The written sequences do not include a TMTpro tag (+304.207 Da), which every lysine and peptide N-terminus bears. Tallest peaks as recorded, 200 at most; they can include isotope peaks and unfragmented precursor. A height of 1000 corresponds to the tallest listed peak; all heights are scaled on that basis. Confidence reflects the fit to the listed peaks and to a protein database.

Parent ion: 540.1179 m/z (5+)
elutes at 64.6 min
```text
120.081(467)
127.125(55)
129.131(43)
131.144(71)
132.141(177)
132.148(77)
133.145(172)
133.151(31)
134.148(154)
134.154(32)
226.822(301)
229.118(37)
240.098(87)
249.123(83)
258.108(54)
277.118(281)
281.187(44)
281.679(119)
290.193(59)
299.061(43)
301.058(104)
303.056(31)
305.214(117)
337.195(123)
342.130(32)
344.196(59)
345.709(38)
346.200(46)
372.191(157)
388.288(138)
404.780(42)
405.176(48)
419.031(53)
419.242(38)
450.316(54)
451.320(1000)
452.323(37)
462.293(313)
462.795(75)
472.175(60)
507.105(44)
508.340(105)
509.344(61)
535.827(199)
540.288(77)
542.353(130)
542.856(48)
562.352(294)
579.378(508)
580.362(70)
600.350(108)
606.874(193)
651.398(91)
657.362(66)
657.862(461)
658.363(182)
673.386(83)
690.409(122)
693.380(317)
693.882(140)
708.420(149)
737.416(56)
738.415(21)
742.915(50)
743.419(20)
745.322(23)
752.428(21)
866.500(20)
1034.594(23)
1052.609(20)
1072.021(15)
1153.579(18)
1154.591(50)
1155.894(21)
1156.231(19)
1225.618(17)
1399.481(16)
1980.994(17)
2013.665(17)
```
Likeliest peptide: AKDFEDAVEKAEK
Confidence: 99%
Modified residues: only the fixed ones | Error: -0.3 ppm | Share of listed intensity explained: 64% | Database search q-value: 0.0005 | Order not shown by the fragments: A1-K2
Assigned peaks: y(1) (451.320), y(2) (580.362), y(3) (651.398), y(4)^2 (542.353), y(5)^2 (606.874), b(2)^2 (404.780), b(3)^2 (462.293), b(4)^2 (535.827), b(5)^2 (600.350), b(6)^2 (657.862), b(7)^2 (693.380), b(8)^2 (742.915), y(2)-H2O (562.352), y(2)-H2O^2 (281.679), int. VE (229.118), int. FE-CO (249.123), int. FE (277.118), immonium F (120.081), intact tag (305.214), reporter (127.125), reporter (129.131), reporter (131.144), reporter (132.141), reporter (132.148), reporter (133.145), reporter (133.151), reporter (134.148), reporter (134.154), y(1) isotope (452.323), b(3)^2 isotope (462.795), y(4)^2 isotope (542.856), b(6)^2 isotope (658.363), b(7)^2 isotope (693.882), b(8)^2 isotope (743.419)

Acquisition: Digestion: trypsin. The mass spectrometer was Orbitrap Fusion Lumos.